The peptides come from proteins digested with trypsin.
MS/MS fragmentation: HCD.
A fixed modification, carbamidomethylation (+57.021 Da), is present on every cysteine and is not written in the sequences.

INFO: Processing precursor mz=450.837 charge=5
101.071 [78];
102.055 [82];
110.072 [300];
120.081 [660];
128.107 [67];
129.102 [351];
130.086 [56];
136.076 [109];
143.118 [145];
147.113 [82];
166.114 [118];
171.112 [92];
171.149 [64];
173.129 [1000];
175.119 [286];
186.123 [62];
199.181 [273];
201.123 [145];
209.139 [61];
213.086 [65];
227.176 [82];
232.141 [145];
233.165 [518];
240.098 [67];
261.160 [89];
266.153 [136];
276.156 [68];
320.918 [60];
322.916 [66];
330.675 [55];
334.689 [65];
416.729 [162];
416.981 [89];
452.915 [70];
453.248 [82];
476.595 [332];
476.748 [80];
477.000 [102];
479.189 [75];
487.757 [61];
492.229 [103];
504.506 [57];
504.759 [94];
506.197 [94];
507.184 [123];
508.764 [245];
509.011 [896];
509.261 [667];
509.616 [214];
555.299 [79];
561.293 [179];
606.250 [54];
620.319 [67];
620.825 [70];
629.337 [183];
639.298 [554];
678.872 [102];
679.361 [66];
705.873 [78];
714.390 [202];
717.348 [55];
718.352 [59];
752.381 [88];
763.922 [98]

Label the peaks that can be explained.
y1 +R at 175.119; y2++ +R at 166.114; y4++ +AE at 266.153; y5++ +E at 330.675; y10++ at 629.337; y11++ +V at 678.872; y11+++ at 452.915; y12++ +A at 714.390; y12+++ at 476.595; y13++ +V at 763.922; y13+++ at 509.616; y14+++ +H at 555.299; b2 +SL at 201.123; y10-NH3++ at 620.825; y12-NH3++ at 705.873; a2 at 173.129; Imm-Q at 101.071; Imm-E at 102.055; Imm-H at 110.072; y11+++ iso1 at 453.248

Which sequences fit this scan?
1. SLQEEHVAVAQLREEAERR | confident